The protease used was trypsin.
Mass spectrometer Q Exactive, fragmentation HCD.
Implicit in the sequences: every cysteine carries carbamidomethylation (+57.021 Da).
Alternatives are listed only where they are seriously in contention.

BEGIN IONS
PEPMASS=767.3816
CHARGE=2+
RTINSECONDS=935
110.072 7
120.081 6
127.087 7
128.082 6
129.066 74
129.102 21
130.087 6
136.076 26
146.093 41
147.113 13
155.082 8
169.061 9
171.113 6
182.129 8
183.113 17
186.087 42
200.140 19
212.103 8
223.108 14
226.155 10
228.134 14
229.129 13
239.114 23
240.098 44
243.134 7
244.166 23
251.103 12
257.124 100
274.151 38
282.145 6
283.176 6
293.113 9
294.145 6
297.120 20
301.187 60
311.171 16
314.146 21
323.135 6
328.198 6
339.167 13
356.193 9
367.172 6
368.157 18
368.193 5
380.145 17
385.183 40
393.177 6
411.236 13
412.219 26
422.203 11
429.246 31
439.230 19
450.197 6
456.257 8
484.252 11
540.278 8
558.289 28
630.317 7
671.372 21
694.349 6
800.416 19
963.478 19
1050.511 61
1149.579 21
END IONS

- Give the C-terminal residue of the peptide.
  Lysine, i.e. K.

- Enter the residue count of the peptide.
  A total of 14 residues.

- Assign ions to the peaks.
  127.087 GP-CO internal
129.066 b2
129.102 y1-H2O
130.087 y1-NH3
136.076 imm Y
147.113 y1
155.082 GP internal
186.087 GQ internal
200.140 QV-CO internal
223.108 SY-CO internal
226.155 y2-H2O
228.134 QV internal
229.129 a3
239.114 b3-H2O
240.098 b3-NH3
243.134 EI internal
244.166 y2
251.103 SY internal
257.124 b3
283.176 y3-H2O
293.113 YE internal
301.187 y3
314.146 GQQ internal
356.193 QQV internal
367.172 b4-H2O
368.157 b4-NH3
380.145 SYE internal
385.183 b4
411.236 y4-H2O
412.219 y4-NH3
429.246 y4
456.257 a5
484.252 b5
540.278 y5-H2O
558.289 y5
630.317 y11-H2O 2+
671.372 y6
694.349 y12-H2O 2+
800.416 y7
963.478 y8
1050.511 y9
1149.579 y10

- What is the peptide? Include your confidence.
  AGQQVSYEIEQGPK [99%]

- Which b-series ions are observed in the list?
  b2, b3, b4 and b5.